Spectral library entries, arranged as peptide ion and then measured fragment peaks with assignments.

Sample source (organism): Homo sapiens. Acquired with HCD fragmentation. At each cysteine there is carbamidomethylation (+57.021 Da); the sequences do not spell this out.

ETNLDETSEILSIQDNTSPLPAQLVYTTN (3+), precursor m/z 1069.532
* 133.061; 4751 y1
* 136.076; 1511 imm. Y
* 175.109; 1309
* 183.150; 939 int PL-CO
* 185.092; 1045 int SP
* 186.124; 777
* 199.072; 898
* 203.103; 3757 a2
* 211.145; 778 int PL
* 216.099; 2793 y2-H2O
* 217.083; 2416 y2-NH3
* 228.135; 741 int NL
* 234.109; 10000 y2
* 242.151; 1274 int IQ
* 244.094; 1096 int QD
* 247.108; 1356 int YT-H2O
* 265.119; 863 int YT
* 273.120; 1019
* 296.198; 738
* 297.157; 6855 int PAQ
* 299.136; 1211
* 309.121; 838
* 317.148; 1746 a3
* 327.131; 3069 b3-H2O
* 329.183; 966 int TNL
* 335.158; 3469 y3
* 341.220; 698 int QLV
* 345.141; 2144 b3
* 348.156; 1604
* 382.246; 1135
* 410.241; 5581 int LPAQ
* 412.220; 1525
* 430.232; 693 a4
* 440.215; 2294 b4-H2O
* 444.212; 1321 int TNLD
* 458.224; 1032 b4
* 459.188; 687 int QDNT
* 462.200; 1536
* 480.212; 945 y4-H2O
* 481.315; 1045
* 492.279; 827
* 498.223; 3882 y4
* 507.295; 1156 int PLPAQ
* 509.310; 5239 int PAQLV
* 511.182; 735
* 538.221; 771
* 555.243; 1421 b5-H2O
* 556.233; 759 b5-NH3
* 573.251; 1232 b5
* 597.291; 922 y5
* 620.379; 1779 int PLPAQL
* 641.296; 966
* 655.341; 755
* 656.283; 765
* 659.301; 1505
* 672.375; 2761 int PAQLVY
* 675.279; 897
* 684.285; 1343 b6-H2O
* 685.278; 704 b6-NH3
* 702.297; 1616 b6
* 707.408; 737
* 719.449; 2996
* 739.329; 766
* 755.411; 1046
* 756.347; 920
* 768.313; 780
* 772.398; 765
* 773.427; 1030
* 785.332; 2107 b7-H2O
* 786.326; 1144 b7-NH3
* 788.364; 745
* 803.341; 1414 b7
* 806.489; 1203
* 838.443; 696 y7
* 856.464; 809
* 872.363; 1168 b8-H2O
* 882.513; 1619
* 890.365; 855 b8
* 965.552; 711
* 970.496; 1094
* 983.380; 970
* 984.390; 1144
* 985.424; 714
* 1001.410; 2386 b9-H2O
* 1003.426; 842
* 1006.522; 3701 y9
* 1019.416; 3049 b9
* 1020.407; 1005
* 1052.564; 751
* 1066.594; 828
* 1114.498; 1998 b10-H2O
* 1132.505; 3276 b10
* 1216.660; 1951 y11
* 1227.574; 1104 b11-H2O
* 1245.594; 2130 b11
* 1303.691; 828 y12
* 1314.617; 1395 b12-H2O
* 1332.623; 782 b12
* 1365.687; 784
* 1428.679; 817 b13-NH3
ID confidence: 0.99

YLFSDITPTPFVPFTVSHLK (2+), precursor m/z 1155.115
* 120.081; 1378 imm. F
* 136.076; 1711 imm. Y
* 171.113; 481 int TP-CO
* 175.119; 361
* 199.108; 783 int TP
* 201.124; 492 int TV
* 215.139; 510 int IT
* 217.134; 350 int PF-CO
* 225.099; 593 int SH
* 233.165; 447 int LF-CO
* 235.108; 806 int FS
* 245.128; 1879 int PF
* 249.160; 4690 a2
* 251.151; 492 int HL
* 261.160; 470 int LF
* 265.118; 822
* 277.155; 5869 b2
* 316.151; 953 int SDI
* 317.223; 499
* 328.166; 452 int TPF-H2O
* 330.166; 726 int DIT
* 332.124; 1561 int FSD-H2O
* 333.181; 430
* 338.182; 728 int SHL
* 344.197; 1602 int PFV
* 345.218; 522
* 346.176; 721 int TPF
* 348.192; 367 int LFS
* 350.135; 2666 int FSD
* 360.192; 499
* 378.202; 709
* 379.202; 759
* 392.183; 338
* 397.255; 1136 y3
* 399.186; 907
* 417.196; 932 int SDIT
* 424.223; 1304 b3
* 427.232; 667
* 431.141; 331
* 435.223; 807 int FTVS
* 443.228; 831 int PTPF
* 445.209; 501
* 445.244; 611 int TPFV
* 461.204; 425
* 463.219; 1974 int LFSD
* 479.214; 517
* 484.287; 2534 y4
* 511.257; 357 b4
* 514.303; 388
* 532.279; 407 int PFTVS
* 542.297; 1012 int PTPFV
* 546.257; 634
* 562.258; 334
* 564.265; 626
* 580.272; 385
* 583.357; 809 y5
* 598.289; 489 a5
* 608.273; 1064 b5-H2O
* 625.336; 398
* 626.282; 1907 b5
* 641.343; 453
* 643.346; 710
* 651.325; 842
* 669.336; 1031 int PFTVSH
* 682.312; 332
* 684.405; 1302 y6
* 693.358; 397
* 694.349; 424
* 709.321; 434
* 711.371; 601 a6
* 727.332; 329
* 739.368; 394 b6
* 754.429; 416
* 764.411; 376
* 782.420; 1373
* 822.404; 463 b7-H2O
* 840.418; 427 b7
* 910.519; 816 y8-H2O
* 928.525; 10000 y8
* 986.543; 341
* 994.518; 335
* 1012.529; 464
* 1027.596; 1283 y9
* 1125.610; 581
* 1192.619; 443
* 1210.623; 690
* 1253.707; 331 y11-H2O
* 1271.715; 3740 y11
* 1311.680; 332
* 1323.715; 854
* 1372.764; 575 y12
* 1382.746; 360
* 1425.784; 505
* 1451.802; 1090 y13-H2O
* 1469.815; 7046 y13
* 1527.854; 427
* 1552.855; 417 y14-H2O
* 1570.863; 2389 y14
* 1683.958; 500 y15
* 1886.019; 378 y17
ID confidence: 0.99

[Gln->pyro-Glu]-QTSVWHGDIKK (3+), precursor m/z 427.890
* 110.072; 2651 imm. H
* 112.076; 587
* 113.108; 480
* 127.087; 524
* 129.103; 10000 y1-H2O
* 130.066; 1038
* 130.087; 3062 y1-NH3
* 132.081; 662
* 139.087; 673
* 140.071; 4751
* 141.103; 678
* 147.113; 3936 y1
* 159.092; 5078 imm. W
* 159.113; 3772 int SV-CO
* 167.082; 1158
* 168.066; 418
* 169.061; 446
* 170.060; 623
* 184.108; 584
* 185.092; 2352 a2
* 187.087; 369
* 187.108; 529 int SV
* 194.650; 818 y3++
* 195.074; 1326 b2-H2O
* 195.090; 354 int HG
* 212.103; 356
* 213.087; 934 b2
* 222.103; 348
* 224.118; 693
* 242.187; 1256 int IK
* 254.114; 834
* 257.197; 368 y2-H2O
* 258.160; 339
* 260.198; 427
* 264.098; 547
* 275.208; 1510 y2
* 281.125; 418
* 282.108; 787 b3-H2O
* 292.104; 534
* 296.151; 676 int WH-CO
* 307.119; 1237
* 310.115; 2761 int HGD
* 324.146; 3721 int WH
* 335.172; 1041
* 338.664; 413
* 340.199; 712 y6-H2O++
* 347.178; 806
* 349.204; 3765 y6++
* 353.182; 963
* 359.030; 626
* 368.193; 437
* 370.207; 358
* 371.192; 635
* 378.875; 396
* 381.173; 562 b4-H2O
* 388.292; 2466 y3
* 395.204; 914
* 398.204; 621
* 421.890; 334 prec-H2O+++
* 423.199; 1974 int HGDI
* 424.726; 991
* 432.247; 326
* 433.239; 882 y7-H2O++
* 433.731; 2588 y7-NH3++
* 438.192; 404
* 442.243; 5215 y7++
* 447.198; 1681
* 451.912; 495
* 461.156; 302
* 479.168; 1292
* 482.252; 315
* 491.778; 1344 y8++
* 496.194; 1958 int WHGD
* 503.323; 451 y4
* 510.248; 391 int SVWH
* 526.291; 357 y9-H2O++
* 535.294; 2239 y9++
* 540.294; 339
* 542.329; 359 y5-H2O
* 551.293; 1270
* 560.341; 5132 y5
* 564.257; 442
* 569.305; 519
* 581.281; 513
* 592.256; 295
* 595.260; 349
* 609.279; 1444
* 664.288; 291
* 679.388; 700 y6-H2O
* 682.296; 1334
* 697.400; 4316 y6
* 719.381; 602
* 720.349; 895
* 737.371; 626
* 755.384; 470
* 795.379; 530
* 883.479; 1231 y7
* 893.395; 355
* 894.383; 447 b8
* 923.472; 343
ID confidence: 0.99